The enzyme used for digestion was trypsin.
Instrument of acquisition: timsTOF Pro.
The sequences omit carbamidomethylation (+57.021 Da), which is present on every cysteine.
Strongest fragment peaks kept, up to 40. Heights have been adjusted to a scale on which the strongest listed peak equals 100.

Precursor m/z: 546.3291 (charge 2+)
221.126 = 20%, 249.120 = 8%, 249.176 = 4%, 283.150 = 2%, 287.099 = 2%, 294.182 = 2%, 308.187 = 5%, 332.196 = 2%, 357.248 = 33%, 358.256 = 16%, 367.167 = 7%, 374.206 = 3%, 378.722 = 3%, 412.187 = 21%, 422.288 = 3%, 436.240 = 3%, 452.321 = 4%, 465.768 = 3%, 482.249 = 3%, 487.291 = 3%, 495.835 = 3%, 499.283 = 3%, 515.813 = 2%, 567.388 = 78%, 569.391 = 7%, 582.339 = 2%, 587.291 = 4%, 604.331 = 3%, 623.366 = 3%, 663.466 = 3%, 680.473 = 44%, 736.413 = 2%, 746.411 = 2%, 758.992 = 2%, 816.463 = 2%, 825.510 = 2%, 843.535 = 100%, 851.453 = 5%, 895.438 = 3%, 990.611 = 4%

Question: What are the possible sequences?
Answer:
#1 TFYLPIPLK	0.99

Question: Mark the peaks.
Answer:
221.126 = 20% a_2, 249.120 = 8% b_2, 249.176 = 4% ?, 283.150 = 2% ?, 287.099 = 2% ?, 294.182 = 2% ?, 308.187 = 5% ?, 332.196 = 2% ?, 357.248 = 33% y_3, 358.256 = 16% ?, 367.167 = 7% ?, 374.206 = 3% int(YLP), 378.722 = 3% ?, 412.187 = 21% b_3, 422.288 = 3% ?, 436.240 = 3% ?, 452.321 = 4% y_4-H2O, 465.768 = 3% ?, 482.249 = 3% ?, 487.291 = 3% y_8-NH3^2, 495.835 = 3% ?, 499.283 = 3% ?, 515.813 = 2% ?, 567.388 = 78% y_5, 569.391 = 7% ?, 582.339 = 2% ?, 587.291 = 4% ?, 604.331 = 3% ?, 623.366 = 3% ?, 663.466 = 3% ?, 680.473 = 44% y_6, 736.413 = 2% ?, 746.411 = 2% ?, 758.992 = 2% ?, 816.463 = 2% ?, 825.510 = 2% ?, 843.535 = 100% y_7, 851.453 = 5% ?, 895.438 = 3% ?, 990.611 = 4% y_8